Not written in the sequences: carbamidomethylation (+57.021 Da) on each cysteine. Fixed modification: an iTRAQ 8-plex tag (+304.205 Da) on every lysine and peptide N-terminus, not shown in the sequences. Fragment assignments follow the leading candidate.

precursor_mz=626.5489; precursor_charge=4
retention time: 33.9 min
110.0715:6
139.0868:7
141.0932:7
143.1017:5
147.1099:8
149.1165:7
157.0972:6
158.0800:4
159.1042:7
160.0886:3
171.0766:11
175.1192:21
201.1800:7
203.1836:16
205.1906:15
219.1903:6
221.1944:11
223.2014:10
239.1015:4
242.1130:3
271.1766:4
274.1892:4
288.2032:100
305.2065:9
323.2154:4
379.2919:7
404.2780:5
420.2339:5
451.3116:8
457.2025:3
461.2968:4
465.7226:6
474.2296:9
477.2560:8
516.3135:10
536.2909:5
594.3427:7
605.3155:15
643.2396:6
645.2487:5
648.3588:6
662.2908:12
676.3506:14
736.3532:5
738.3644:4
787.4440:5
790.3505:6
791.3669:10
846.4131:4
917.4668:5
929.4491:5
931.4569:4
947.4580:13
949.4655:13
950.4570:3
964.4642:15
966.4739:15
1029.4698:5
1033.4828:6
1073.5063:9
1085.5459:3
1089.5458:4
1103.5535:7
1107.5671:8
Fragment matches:
y(1) +R 175.1192
y(4) +P(ox)GE 474.2296
y(6) +GM 662.2908
y(7) +Q 790.3505
y(10) +P(ox)GL 1073.5063
b(2) +GD 477.2560
b(4) +AG 605.3155
b(5) +A 676.3506
b(7) +P(ox)G 846.4131
b(8) +A 917.4668
y(4)-NH3 457.2025
a(5) 648.3588
First choice: GDAGAP(ox)GAP(ox)GSQGAP(ox)GLQGMP(ox)GER, weak
Precursor neutral mass: 2502.166 Da

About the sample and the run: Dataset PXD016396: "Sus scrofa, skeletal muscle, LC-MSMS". The sample originates from Sus scrofa domesticus. Experimental condition: run type: fraction series; strain: Duroc x Landrace x Large White crossbred; material: longissimus dorsi skeletal muscle; multiplexed diets: control (1.31% lysine), lysine deficiency (0.83% lysine), lysine rescue, pooled reference; fraction: 8. The digestion used trypsin. The mass spectrometer used was Orbitrap Fusion, with HCD as the fragmentation method.